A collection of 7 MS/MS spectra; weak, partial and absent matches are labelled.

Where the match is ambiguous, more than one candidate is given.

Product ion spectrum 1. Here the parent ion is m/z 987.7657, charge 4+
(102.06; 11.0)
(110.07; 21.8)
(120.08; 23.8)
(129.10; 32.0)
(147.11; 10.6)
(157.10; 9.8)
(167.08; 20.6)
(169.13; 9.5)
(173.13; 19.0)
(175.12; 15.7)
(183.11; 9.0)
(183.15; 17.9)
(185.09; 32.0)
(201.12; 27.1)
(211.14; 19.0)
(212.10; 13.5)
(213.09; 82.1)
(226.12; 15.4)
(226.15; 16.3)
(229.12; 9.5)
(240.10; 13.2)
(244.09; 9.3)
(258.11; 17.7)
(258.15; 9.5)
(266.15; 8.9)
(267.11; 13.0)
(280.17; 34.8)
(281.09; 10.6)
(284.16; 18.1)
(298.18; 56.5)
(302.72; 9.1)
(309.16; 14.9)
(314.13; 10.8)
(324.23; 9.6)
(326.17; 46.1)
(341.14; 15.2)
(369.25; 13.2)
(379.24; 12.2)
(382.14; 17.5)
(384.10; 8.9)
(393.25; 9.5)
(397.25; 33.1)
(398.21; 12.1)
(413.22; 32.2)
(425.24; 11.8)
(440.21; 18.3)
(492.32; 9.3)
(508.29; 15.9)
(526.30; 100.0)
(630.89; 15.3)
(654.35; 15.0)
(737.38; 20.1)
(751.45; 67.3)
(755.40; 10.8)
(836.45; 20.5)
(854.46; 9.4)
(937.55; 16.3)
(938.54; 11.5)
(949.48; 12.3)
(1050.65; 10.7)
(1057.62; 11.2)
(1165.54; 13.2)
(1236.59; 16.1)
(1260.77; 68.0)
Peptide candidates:
1. SLT(ph)PSINEEQETPDIVPSIVEQTVPILSVPKPPGQK as its M+1 isotope	tentative, 45%
2. S(ph)LTPSINEEQETPDIVPSIVEQTVPILSVPKPPGQK as its M+1 isotope	doubtful, 35%
Protein: Calcium-transporting ATPase (nca-2, Q1K6I5); Protein positions: 1412-1447
Peak identities for the first candidate: {"102.06": "imm(E)", "129.10": "y1-H2O", "147.11": "y1", "173.13": "a2", "183.11": "b2-H2O", "201.12": "b2", "258.15": "y2-NH3", "280.17": "int. PSI-H2O", "284.16": "b3-H3PO4", "298.18": "int. PSI", "314.13": "int. TPD", "324.23": "int. PIL", "326.17": "int. PDI", "382.14": "b3", "397.25": "int. IVPS", "425.24": "int. PDIV", "526.30": "y5", "630.89": "y12(2+)", "654.35": "int. PSIVEQ", "751.45": "y7", "937.55": "y9", "1057.62": "y20(2+)", "1260.77": "y12"}

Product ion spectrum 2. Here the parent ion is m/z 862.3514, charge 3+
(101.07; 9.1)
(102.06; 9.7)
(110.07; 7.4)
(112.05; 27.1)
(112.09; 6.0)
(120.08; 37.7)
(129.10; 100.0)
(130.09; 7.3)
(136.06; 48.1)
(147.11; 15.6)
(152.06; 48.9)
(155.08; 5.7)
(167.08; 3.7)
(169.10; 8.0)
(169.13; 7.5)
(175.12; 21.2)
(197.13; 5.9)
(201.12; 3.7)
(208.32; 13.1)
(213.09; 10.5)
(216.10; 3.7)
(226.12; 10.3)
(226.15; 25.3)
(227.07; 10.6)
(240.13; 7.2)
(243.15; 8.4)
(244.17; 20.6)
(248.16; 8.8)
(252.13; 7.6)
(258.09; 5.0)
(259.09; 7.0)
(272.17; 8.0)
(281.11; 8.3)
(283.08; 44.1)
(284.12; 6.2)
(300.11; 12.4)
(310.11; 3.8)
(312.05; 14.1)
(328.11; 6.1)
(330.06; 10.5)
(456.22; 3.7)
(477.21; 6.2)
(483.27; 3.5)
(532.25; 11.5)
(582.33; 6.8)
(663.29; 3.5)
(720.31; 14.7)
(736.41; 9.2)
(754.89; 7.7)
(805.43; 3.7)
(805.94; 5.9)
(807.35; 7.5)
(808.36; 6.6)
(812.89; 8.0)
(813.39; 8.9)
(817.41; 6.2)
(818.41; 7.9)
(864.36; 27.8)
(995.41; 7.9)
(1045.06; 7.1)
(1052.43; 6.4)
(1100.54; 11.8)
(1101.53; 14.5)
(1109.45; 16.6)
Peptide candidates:
1. KRES(ph)VQSLS(ph)GGGGAGGMGSGMGNGER as its M+2 isotope	tentative, 40%
2. KRES(ph)VQS(ph)LSGGGGAGGMGSGMGNGER as its M+2 isotope	tentative, 40%
3. KRESVQS(ph)LS(ph)GGGGAGGMGSGMGNGER as its M+2 isotope	doubtful, 5%
4. KRES(ph)VQ(deam)S(ph)LSGGGGAGGMGSGMGNGER as its M+1 isotope	doubtful, 5%
Protein: Anucleate primary sterigmata protein B (NCU17239, V5IMM0); Protein positions: 1721-1746
Peak identities for the first candidate: {"101.07": "imm(Q)", "102.06": "imm(E)", "112.09": "imm(R-NH3)", "175.12": "y1", "483.27": "b4-H3PO4", "532.25": "y5", "582.33": "b5-H3PO4", "663.29": "y6", "720.31": "y7", "807.35": "y8", "808.36": "b6", "864.36": "y9", "995.41": "y10", "1052.43": "y11", "1109.45": "y12"}

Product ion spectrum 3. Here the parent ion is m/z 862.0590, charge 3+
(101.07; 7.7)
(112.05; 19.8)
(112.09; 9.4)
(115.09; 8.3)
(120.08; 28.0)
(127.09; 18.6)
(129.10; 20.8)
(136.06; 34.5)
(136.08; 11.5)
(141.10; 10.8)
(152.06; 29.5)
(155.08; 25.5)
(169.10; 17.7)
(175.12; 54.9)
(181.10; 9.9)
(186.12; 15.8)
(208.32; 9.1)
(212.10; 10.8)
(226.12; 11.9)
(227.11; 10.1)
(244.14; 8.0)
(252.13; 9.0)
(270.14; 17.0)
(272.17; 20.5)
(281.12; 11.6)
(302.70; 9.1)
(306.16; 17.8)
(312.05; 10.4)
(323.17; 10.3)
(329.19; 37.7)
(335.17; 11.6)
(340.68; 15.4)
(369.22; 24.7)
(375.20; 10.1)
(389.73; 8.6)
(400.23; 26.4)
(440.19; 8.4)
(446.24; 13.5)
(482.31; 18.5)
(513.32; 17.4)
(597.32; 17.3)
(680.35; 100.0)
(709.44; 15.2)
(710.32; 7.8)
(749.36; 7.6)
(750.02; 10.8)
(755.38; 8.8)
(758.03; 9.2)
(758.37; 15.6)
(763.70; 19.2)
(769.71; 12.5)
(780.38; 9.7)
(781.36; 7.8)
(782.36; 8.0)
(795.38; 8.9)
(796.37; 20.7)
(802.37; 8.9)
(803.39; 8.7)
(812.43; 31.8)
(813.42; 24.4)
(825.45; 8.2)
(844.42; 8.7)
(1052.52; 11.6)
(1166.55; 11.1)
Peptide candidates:
1. S(ph)SLASNNAAAGPGPAANGSLDPHAAER as its M+1 isotope	doubtful, 30%
2. SSLAS(ph)NNAAAGPGPAANGSLDPHAAER as its M+1 isotope	doubtful, 30%
3. SS(ph)LASNNAAAGPGPAANGSLDPHAAER as its M+1 isotope	doubtful, 30%
Protein: VAD-4 (vad-4, Q7RWE7); Protein positions: 986-1012
Peak identities for the first candidate: {"112.09": "imm(R-NH3)", "175.12": "y1", "212.10": "int. GPG", "226.12": "int. AGP", "252.13": "int. PGP", "270.14": "b3-H3PO4", "306.16": "int. PHA", "323.17": "int. PGPA", "340.68": "y6(2+)", "375.20": "y3", "446.24": "y4", "680.35": "y6", "780.38": "y16(2+)", "795.38": "y7", "844.42": "y18(2+)", "1052.52": "y10", "1166.55": "y11"}

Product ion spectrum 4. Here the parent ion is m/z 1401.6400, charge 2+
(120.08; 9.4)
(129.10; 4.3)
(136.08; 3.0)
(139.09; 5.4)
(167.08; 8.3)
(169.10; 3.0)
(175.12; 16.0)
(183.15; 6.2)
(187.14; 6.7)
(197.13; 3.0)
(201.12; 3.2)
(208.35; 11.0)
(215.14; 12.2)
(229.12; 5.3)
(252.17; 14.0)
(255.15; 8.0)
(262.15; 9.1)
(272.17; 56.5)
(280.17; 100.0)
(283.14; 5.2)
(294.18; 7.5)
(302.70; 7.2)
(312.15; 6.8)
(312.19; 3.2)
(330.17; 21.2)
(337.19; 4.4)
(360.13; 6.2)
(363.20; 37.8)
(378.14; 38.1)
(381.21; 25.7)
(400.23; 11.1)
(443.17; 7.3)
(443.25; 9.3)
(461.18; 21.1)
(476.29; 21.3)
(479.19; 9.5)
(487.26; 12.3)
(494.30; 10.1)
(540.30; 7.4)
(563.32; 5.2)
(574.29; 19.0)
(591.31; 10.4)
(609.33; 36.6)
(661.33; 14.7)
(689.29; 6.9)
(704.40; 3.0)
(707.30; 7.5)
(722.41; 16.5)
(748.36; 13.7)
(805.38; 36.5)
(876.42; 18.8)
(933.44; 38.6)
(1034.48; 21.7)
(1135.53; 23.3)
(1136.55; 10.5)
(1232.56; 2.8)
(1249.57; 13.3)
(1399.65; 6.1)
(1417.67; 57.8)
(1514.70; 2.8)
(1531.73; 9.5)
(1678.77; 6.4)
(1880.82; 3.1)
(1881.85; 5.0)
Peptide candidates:
1. S(ph)PITLDLTSDFNPANTTGAGSSSSQPR as its M+1 isotope	confident, 99%
Formula: C113H182N33O48P; Protein: Fe-S cluster assembly protein dre2 (dre2, Q871G3); Protein positions: 2-28
Peak identities: {"120.08": "imm(F)", "167.08": "b2-H3PO4", "169.10": "int. PA", "175.12": "y1", "187.14": "int. IT-CO", "197.13": "int. IT-H2O", "201.12": "int. LD-CO", "215.14": "int. IT", "229.12": "int. LD", "255.15": "y2-NH3", "272.17": "y2", "280.17": "b3-H3PO4", "283.14": "int. NPA", "294.18": "int. PIT-H2O", "312.15": "int. TLD-H2O", "312.19": "int. PIT", "330.17": "int. TLD", "360.13": "b3-H2O", "378.14": "b3", "381.21": "b4-H3PO4", "400.23": "y3", "443.25": "int. ITLD", "461.18": "b4-H2O", "479.19": "b4", "487.26": "y4", "494.30": "b5-H3PO4", "540.30": "int. PITLD", "574.29": "y5", "609.33": "b6-H3PO4", "661.33": "y6", "689.29": "b6-H2O", "707.30": "b6", "722.41": "b7-H3PO4", "748.36": "y7", "805.38": "y8", "876.42": "y9", "933.44": "y10", "1034.48": "y11", "1135.53": "y12", "1232.56": "y13-NH3", "1249.57": "y13", "1399.65": "y15-H2O", "1417.67": "y15", "1514.70": "y16-NH3", "1531.73": "y16", "1678.77": "y17", "1880.82": "y19"}

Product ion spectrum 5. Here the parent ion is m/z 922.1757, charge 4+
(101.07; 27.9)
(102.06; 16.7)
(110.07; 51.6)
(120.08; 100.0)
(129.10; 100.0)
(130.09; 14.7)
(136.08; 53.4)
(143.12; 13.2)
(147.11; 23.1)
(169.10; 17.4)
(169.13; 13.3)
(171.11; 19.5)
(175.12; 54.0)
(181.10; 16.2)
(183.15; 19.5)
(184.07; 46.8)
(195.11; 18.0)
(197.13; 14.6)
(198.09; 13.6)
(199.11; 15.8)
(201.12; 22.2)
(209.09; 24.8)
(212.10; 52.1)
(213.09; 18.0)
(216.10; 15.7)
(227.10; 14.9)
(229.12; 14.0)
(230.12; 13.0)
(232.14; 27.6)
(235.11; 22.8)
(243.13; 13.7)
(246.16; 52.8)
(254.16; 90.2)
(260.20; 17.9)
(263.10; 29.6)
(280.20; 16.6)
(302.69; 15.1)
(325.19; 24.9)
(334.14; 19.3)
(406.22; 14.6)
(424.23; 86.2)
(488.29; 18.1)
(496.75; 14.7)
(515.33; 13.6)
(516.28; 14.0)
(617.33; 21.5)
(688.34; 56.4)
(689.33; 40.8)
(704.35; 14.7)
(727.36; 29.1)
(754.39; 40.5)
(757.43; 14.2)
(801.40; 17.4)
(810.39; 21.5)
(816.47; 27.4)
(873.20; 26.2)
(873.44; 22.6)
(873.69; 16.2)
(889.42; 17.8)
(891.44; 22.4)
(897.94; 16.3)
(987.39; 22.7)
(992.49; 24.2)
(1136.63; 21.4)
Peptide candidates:
1. RPST(ph)PGGRPIPMTVVEET(ph)PDSTGAVTHHEIEAR as its M+1 isotope	doubtful, 35%
2. RPST(ph)PGGRPIPMT(ph)VVEETPDSTGAVTHHEIEAR as its M+1 isotope	doubtful, 20%
3. RPS(ph)TPGGRPIPMTVVEET(ph)PDSTGAVTHHEIEAR as its M+1 isotope	doubtful, 20%
4. RPS(ph)TPGGRPIPMT(ph)VVEETPDSTGAVTHHEIEAR as its M+1 isotope	doubtful, 10%
Protein: Uncharacterized protein (NCU02809, Q7SEK5); Protein positions: 101-133
Peak identities for the first candidate: {"102.06": "imm(E)", "110.07": "imm(H)", "175.12": "y1", "212.10": "int. PGG", "230.12": "int. TGA", "246.16": "y2", "254.16": "b2", "424.23": "b4-H3PO4", "488.29": "y4", "496.75": "y8(2+)", "617.33": "y5", "704.35": "y13(2+)", "754.39": "y6", "810.39": "y15(2+)", "873.44": "y7-H2O", "891.44": "y7", "992.49": "y8"}

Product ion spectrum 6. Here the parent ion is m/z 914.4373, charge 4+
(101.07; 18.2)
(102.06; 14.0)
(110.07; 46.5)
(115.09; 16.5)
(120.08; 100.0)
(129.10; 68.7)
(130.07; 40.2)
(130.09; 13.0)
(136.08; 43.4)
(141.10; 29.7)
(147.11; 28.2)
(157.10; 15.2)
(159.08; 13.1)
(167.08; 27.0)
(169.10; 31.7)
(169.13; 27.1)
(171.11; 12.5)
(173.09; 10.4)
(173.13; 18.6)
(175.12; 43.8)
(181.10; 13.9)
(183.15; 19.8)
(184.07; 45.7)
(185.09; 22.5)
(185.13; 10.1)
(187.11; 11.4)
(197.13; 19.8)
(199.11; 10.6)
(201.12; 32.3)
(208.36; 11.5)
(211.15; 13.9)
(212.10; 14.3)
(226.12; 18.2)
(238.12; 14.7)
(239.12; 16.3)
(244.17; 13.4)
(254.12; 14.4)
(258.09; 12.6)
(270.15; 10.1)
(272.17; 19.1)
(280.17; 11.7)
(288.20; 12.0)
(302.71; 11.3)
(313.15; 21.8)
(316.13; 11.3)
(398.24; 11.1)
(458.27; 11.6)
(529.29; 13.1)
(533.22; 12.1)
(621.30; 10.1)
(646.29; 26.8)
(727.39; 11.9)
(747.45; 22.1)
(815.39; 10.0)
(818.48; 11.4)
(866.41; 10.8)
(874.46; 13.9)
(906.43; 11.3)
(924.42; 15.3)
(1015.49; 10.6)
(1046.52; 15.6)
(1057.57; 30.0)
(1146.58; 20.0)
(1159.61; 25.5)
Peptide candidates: no reliable match

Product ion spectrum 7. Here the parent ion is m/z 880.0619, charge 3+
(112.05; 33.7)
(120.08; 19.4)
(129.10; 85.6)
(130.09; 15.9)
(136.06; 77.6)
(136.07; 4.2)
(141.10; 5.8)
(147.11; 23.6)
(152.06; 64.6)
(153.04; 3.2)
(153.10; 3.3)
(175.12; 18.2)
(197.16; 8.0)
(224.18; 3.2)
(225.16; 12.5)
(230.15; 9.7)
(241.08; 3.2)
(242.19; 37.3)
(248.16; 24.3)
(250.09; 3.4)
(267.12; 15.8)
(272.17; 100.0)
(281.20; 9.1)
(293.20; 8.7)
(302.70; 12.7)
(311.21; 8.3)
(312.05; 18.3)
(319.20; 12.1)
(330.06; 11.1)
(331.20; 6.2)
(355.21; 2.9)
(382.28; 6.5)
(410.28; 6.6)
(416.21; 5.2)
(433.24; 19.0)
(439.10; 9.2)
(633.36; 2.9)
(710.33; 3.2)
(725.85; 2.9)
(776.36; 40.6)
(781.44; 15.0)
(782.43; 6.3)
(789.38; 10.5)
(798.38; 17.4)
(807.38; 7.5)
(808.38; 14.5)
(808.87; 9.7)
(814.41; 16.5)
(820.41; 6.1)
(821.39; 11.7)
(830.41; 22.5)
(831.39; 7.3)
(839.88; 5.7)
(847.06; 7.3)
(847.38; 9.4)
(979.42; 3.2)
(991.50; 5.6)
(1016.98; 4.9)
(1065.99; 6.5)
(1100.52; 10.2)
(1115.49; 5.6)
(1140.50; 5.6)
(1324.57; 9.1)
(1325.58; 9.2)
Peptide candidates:
1. KLS(ph)VSGNNEQARDS(ph)GAETSINATK as its M+1 isotope	leaning, 65%
2. KLSVS(ph)GNNEQARDS(ph)GAETSINATK as its M+1 isotope	doubtful, 10%
3. KLS(ph)VSGNNEQARDSGAET(ph)SINATK as its M+1 isotope	doubtful, 5%
Peak identities for the first candidate: {"129.10": "y1-H2O", "130.09": "y1-NH3", "147.11": "y1", "224.18": "b2-H2O", "225.16": "b2-NH3", "230.15": "y2-H2O", "242.19": "b2", "248.16": "y2", "311.21": "b3-H3PO4", "319.20": "y3", "410.28": "b4-H3PO4", "416.21": "y4-NH3", "433.24": "y4", "633.36": "y6", "782.43": "b8-H3PO4", "830.41": "y16-H3PO4(2+)", "847.06": "precursor-H3PO4(3+)", "991.50": "y10", "1065.99": "y21-H3PO4(2+)", "1140.50": "y11-H2O"}

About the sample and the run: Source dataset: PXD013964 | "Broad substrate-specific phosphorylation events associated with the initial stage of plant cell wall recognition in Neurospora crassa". The sample originates from Neurospora crassa. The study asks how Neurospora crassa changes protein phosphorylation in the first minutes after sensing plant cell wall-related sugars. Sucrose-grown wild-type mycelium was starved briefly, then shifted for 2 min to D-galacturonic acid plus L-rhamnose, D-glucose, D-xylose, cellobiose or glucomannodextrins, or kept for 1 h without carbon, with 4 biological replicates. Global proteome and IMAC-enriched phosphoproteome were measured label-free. Sample details: strain: FGSC 2489; genotype: wild type; medium: Vogel's salts, pre-grown on 2% sucrose; treatment: glucomannodextrins; dose: 2 mM; time: 2 minute; extract: IMAC phosphopeptide enrichment. The protease here was trypsin. Note that the instrument was Q Exactive.